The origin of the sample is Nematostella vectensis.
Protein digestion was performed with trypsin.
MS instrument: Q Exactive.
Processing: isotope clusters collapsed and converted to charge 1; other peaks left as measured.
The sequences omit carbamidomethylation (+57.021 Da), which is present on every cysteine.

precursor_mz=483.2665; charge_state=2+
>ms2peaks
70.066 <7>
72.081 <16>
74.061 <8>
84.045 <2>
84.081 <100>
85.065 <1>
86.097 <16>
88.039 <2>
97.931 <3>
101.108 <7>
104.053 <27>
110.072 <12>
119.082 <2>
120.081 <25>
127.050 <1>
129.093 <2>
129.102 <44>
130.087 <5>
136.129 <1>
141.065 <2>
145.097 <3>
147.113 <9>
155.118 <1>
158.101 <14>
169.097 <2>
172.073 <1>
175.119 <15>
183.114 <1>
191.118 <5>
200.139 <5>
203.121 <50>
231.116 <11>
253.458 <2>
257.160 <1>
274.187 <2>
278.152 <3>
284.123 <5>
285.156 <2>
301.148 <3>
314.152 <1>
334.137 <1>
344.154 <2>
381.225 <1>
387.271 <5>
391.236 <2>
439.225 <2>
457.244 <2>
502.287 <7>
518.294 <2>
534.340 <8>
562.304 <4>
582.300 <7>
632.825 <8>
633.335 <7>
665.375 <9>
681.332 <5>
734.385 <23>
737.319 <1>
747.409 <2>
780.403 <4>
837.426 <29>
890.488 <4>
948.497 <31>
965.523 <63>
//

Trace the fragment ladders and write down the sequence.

The precursor's neutral mass is 964.518 Da, given m/z 483.2665 and charge 2+.

y series, C-terminal residue first, counted from water plus a proton (19.018):
y1 175.119: +156.101 = R
y2 274.187: +99.068 = V
y3 387.271: +113.084 = L/I
y4 534.340: +147.069 = F
y5 665.375: +131.035 = M
y6 780.403: +115.028 = D
y7 837.426: +57.023 = G
Remaining mass between the last y ion and MH+: 128.10 = K

KGDMFLVR, calculated mass 964.516 Da, is the peptide that was matched. Caveat: nothing in these steps tells L from I.

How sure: high, 99%
Peak identities:
m/z 72.081: immonium V
m/z 84.081: immonium K-NH3
m/z 86.097: immonium L/I
m/z 88.039: immonium D
m/z 101.108: a1
m/z 104.053: immonium M
m/z 120.081: immonium F
m/z 169.097: b2-NH3
m/z 175.119: y1
m/z 257.160: y2-NH3
m/z 274.187: y2
m/z 284.123: b3-NH3
m/z 301.148: b3
m/z 387.271: y3
m/z 534.340: y4
m/z 665.375: y5
m/z 780.403: y6
m/z 837.426: y7
m/z 965.523: p